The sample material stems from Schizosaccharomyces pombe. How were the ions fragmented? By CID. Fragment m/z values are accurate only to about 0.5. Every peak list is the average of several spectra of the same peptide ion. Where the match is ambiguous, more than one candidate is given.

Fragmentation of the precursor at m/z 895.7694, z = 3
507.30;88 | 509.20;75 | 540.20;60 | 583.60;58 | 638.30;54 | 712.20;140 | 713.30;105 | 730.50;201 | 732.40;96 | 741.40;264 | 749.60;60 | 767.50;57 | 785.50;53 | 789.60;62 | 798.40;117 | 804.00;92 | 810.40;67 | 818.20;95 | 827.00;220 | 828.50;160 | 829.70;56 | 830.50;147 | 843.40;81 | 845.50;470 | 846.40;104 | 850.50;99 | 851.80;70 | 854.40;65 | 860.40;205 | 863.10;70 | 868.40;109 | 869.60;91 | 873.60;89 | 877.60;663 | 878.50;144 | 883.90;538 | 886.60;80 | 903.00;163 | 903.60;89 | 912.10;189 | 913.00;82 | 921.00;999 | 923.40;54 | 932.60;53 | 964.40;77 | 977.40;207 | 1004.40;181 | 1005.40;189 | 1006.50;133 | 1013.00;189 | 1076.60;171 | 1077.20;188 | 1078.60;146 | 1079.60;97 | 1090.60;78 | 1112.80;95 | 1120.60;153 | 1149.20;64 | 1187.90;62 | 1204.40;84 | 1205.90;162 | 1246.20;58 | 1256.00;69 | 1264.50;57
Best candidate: FSNIAQAISTGNPM[Oxidation]GTDSFGNIGLTR - secure, 99%
PTMs: oxidation on M14; Calculated mass: 2684.2864 Da; Matched intensity: 51%; Organism: Schizosaccharomyces pombe
Peak identities:
507.30;88 = ? | 509.20;75 = ? | 540.20;60 = ? | 583.60;58 = ? | 638.30;54 = ? | 712.20;140 = ? | 713.30;105 = ? | 730.50;201 = y7 | 732.40;96 = b7 | 741.40;264 = y14++ | 749.60;60 = ? | 767.50;57 = ? | 785.50;53 = ? | 789.60;62 = y15-H2O++ | 798.40;117 = y15++ | 804.00;92 = b16++ | 810.40;67 = ? | 818.20;95 = ? | 827.00;220 = y16++ | 828.50;160 = b8-NH3 | 829.70;56 = ? | 830.50;147 = ? | 843.40;81 = ? | 845.50;470 = b8 | 846.40;104 = b8 13C | 850.50;99 = ? | 851.80;70 = ? | 854.40;65 = ? | 860.40;205 = ? | 863.10;70 = ? | 868.40;109 = ? | 869.60;91 = ? | 873.60;89 = ? | 877.60;663 = y8 or y17++ | 878.50;144 = ? | 883.90;538 = ? | 886.60;80 = ? | 903.00;163 = ? | 903.60;89 = ? | 912.10;189 = ? | 913.00;82 = ? | 921.00;999 = y18++ | 923.40;54 = ? | 932.60;53 = b9 | 964.40;77 = y9 | 977.40;207 = y19++ | 1004.40;181 = ? | 1005.40;189 = ? | 1006.50;133 = ? | 1013.00;189 = y20++ | 1076.60;171 = ? | 1077.20;188 = y21++ | 1078.60;146 = ? | 1079.60;97 = ? | 1090.60;78 = b11 | 1112.80;95 = y22++ | 1120.60;153 = b22++ | 1149.20;64 = b23++ | 1187.90;62 = ? | 1204.40;84 = ? | 1205.90;162 = b24++ | 1246.20;58 = ? | 1256.00;69 = ? | 1264.50;57 = ?